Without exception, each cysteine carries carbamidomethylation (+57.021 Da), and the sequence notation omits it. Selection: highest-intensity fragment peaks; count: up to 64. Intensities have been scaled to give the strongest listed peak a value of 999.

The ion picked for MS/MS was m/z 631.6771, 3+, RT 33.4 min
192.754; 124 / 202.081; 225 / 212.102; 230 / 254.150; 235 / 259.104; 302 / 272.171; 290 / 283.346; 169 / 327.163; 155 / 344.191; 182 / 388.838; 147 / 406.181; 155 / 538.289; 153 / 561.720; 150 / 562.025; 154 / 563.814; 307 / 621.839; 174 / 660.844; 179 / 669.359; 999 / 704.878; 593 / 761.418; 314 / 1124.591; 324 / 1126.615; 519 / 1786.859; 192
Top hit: SNGLLAPNPDAQAEVLRK [90%]
Modifications: none
Elemental formula: C81H137N25O27
Precursor mass error: -1.1 ppm
Matched intensity: 58%
Bonds covered: 6 of 17
Precursor neutral mass: 1892.009 Da
Assignments:
192.754; 124 n/a / 202.081; 225 b2 / 212.102; 230 internal PN / 254.150; 235 n/a / 259.104; 302 b3 / 272.171; 290 n/a / 283.346; 169 n/a / 327.163; 155 n/a / 344.191; 182 n/a / 388.838; 147 n/a / 406.181; 155 n/a / 538.289; 153 n/a / 561.720; 150 n/a / 562.025; 154 n/a / 563.814; 307 y10++ / 621.839; 174 n/a / 660.844; 179 y12-NH3++ / 669.359; 999 y12++ / 704.878; 593 y13++ / 761.418; 314 y14++ / 1124.591; 324 n/a / 1126.615; 519 y10 / 1786.859; 192 n/a

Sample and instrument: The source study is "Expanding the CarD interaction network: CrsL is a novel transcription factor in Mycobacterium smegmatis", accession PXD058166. Sample organism: Mycolicibacterium smegmatis. The peptides result from digestion with trypsin. Tandem mass spectra were obtained on Orbitrap Fusion Lumos by means of HCD fragmentation.